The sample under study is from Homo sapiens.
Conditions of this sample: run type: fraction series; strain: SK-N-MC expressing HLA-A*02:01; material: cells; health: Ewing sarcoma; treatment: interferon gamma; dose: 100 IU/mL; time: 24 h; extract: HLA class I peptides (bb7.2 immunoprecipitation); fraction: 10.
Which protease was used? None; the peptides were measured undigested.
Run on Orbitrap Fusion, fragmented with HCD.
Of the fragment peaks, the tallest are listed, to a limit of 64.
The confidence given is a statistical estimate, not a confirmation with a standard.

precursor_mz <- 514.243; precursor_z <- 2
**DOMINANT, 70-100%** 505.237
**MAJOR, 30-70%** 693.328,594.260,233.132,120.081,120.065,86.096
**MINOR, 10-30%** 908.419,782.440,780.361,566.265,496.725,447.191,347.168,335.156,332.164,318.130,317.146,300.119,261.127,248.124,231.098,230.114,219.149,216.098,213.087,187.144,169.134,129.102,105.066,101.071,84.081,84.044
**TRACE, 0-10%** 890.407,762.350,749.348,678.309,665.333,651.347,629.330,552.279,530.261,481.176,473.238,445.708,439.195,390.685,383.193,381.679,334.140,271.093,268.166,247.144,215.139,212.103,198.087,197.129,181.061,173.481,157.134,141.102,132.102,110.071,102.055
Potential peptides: {"M(ox)LADFVSQT": "99%"}
Mods: oxidation on M1
Bond coverage: 7 of 8
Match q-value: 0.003
Protein's organism: Homo sapiens
Precursor neutral mass: 1026.471 Da
Order not shown by the fragments: M1-L2
Fragment assignments: parent-H2O²⁺ = 505.237, b6 = 693.328, F immonium = 120.081, y1 = 120.065, L/I immonium = 86.096, a2 = 233.132, b5 = 594.260, Q-NH3 immonium = 84.044, internal-SQ = 216.098, b4 = 447.191, y3-NH3 = 318.130, b2 = 261.127, y3 = 335.156, Q immonium = 101.071, y3-H2O = 317.146, b3 = 332.164, y2-NH3 = 231.098, internal-FV-CO = 219.149, y2-H2O = 230.114, b8 = 908.419, a5 = 566.265, y2 = 248.124, b7 = 780.361, b6-CH4SO = 629.330, y1-H2O = 102.055, b7-H2O = 762.350, y7-H2O = 749.348, b5-CH4SO = 530.261, internal-FV = 247.144, a6 = 665.333, b2-CH4SO = 197.129, internal-ADF = 334.140, b4-CH4SO = 383.193, internal-SQ-H2O = 198.087, y6-H2O = 678.309, b8-H2O = 890.407, b3-CH4SO = 268.166